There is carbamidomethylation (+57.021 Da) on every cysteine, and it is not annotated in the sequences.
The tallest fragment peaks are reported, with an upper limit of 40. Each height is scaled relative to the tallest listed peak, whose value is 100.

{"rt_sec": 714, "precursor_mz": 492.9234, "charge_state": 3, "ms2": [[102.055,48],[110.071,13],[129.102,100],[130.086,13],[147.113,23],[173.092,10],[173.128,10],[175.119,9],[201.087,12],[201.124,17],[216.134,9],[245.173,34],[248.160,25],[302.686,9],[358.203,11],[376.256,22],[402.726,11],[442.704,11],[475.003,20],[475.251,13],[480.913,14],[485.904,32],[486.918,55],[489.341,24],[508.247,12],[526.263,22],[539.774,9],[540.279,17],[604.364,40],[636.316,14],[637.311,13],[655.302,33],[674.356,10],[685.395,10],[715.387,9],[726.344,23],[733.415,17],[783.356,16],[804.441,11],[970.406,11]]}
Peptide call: EGASKAEAEDIKTK
Confidence: confident, 99%
Theoretical neutral mass: 1475.7468 Da
Mass error: +1.1 ppm
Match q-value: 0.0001
Neutral mass: 1475.748 Da
Stretches of unproven order: G2-E7
Peak labels: 102.055 a1, 129.102 y1-H2O, 130.086 y1-NH3, 147.113 y1, 173.092 internal AE-CO, 201.087 internal AE, 216.134 internal SK, 245.173 y4++, 248.160 y2, 302.686 y5++, 358.203 y6-H2O++, 376.256 y3, 402.726 y7++, 486.918 precursor-H2O+++, 489.341 y4, 526.263 b6-H2O, 604.364 y5, 655.302 b7-H2O, 674.356 y13++, 715.387 y6-H2O, 726.344 b8-H2O, 733.415 y6, 804.441 y7, 970.406 b10-H2O

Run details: The sample was digested using trypsin.